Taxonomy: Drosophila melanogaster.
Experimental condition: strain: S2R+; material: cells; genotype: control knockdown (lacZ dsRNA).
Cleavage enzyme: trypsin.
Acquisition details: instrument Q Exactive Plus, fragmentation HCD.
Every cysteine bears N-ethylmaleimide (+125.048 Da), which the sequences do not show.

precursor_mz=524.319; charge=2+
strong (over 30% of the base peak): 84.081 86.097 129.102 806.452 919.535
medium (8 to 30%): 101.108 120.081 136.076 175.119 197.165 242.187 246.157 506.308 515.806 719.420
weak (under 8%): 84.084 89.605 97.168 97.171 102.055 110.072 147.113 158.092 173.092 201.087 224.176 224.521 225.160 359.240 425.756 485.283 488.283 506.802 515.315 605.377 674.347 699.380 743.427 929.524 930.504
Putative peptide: KLSNVFLAR
Estimated probability: 0.99
Alternative assignments: none
Monoisotopic mass: 1046.6237 Da
Backbone bonds with an ion: 8 of 8
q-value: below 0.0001
Precursor neutral mass: 1046.623 Da
Annotation: imm(K-17) = 84.081, imm(L/I) = 86.097, a1 = 101.108, imm(F) = 120.081, y1-17 = 158.092, y1 = 175.119, b2-18 = 224.176, b2-17 = 225.160, b2 = 242.187, y2 = 246.157, y3 = 359.240, y4 = 506.308, precursor-18^2+ = 515.315, precursor-17^2+ = 515.806, y5 = 605.377, y6 = 719.420, y7 = 806.452, y8 = 919.535